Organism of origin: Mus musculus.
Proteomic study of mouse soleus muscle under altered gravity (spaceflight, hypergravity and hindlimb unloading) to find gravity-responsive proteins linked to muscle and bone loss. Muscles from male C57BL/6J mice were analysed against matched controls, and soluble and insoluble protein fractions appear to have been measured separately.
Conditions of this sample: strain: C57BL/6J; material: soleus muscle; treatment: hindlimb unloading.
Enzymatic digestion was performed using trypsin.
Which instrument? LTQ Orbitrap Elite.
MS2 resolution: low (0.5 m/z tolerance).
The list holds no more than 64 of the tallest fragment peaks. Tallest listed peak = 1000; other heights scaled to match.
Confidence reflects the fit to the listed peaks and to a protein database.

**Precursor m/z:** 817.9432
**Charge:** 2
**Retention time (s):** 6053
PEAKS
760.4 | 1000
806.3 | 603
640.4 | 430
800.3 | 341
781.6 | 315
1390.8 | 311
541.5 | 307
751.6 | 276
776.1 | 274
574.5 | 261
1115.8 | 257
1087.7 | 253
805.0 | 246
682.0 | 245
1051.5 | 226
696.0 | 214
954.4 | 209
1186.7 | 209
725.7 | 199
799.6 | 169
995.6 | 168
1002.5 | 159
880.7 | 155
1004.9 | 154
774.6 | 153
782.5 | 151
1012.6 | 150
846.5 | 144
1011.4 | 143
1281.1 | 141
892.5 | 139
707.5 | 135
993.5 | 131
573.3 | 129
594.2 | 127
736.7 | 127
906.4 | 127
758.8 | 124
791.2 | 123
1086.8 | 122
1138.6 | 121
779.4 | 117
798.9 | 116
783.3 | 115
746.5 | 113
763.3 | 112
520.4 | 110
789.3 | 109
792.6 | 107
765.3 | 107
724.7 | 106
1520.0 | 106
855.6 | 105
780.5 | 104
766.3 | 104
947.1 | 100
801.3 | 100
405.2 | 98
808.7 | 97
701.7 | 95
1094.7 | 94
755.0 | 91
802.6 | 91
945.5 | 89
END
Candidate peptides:
1. (+57.02)-LKEIVTNFLAGFEP	uncertain
2. LK(+57.02)EIVTNFLAGFEP	outside chance
3. LKE(+57.02)IVTNFLAGFEP	outside chance
Neutral mass: 1633.872 Da
Peak assignments for the first candidate: b13++ at 760.4, b5 at 640.4, b12 at 1390.8, b4 at 541.5, b9 at 1115.8, a9 at 1087.7, b10 at 1186.7, y9 at 995.6, b8 at 1002.5, y5 at 520.4, b7 at 855.6, y10 at 1094.7